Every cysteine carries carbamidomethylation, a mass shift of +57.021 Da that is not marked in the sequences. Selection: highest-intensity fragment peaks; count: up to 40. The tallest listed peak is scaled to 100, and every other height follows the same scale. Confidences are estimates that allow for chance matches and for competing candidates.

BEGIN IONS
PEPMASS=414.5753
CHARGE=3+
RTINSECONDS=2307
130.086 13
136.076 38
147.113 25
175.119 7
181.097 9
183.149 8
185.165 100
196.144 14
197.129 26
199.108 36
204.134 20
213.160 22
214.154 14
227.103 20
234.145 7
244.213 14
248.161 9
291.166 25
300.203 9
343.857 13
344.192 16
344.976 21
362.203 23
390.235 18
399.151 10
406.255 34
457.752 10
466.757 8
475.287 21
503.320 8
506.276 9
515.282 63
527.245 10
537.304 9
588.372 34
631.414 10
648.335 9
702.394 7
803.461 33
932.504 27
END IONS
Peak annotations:
147.113	y1
234.145	y2
291.166	y3
390.235	y4
503.320	y5
631.414	y6
803.461	y8
932.504	y9
466.757	y9^2
515.282	y10^2
343.857	y10^3
213.160	b2
130.086	y1-NH3
457.752	y9-H2O^2
506.276	y10-H2O^2
185.165	a2
197.129	internal VP
199.108	internal PE-CO
227.103	internal PE
399.151	internal PEGD
527.245	internal PEGDK
344.192	y10^3 iso1
Call: LVPEGDKLVGSK (confidence 99%)
Theoretical neutral mass: 1240.7027 Da; Precursor mass error: +1.1 ppm; Bond coverage: 9 of 11; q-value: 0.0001; Order not fixed by the main ion series: L1-V2, G5-D6

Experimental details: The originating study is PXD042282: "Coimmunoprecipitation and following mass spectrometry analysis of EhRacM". The sample was obtained from Entamoeba histolytica HM-1:IMSS. Conditions of this sample: strain: HM-1:IMSS; material: trophozoites; genotype: empty vector (pEhEx-HA mock); treatment: DSP crosslinking; medium: BIS medium; extract: anti-HA co-immunoprecipitation eluate. The proteins were cleaved with trypsin. Data were collected on Orbitrap Fusion Lumos.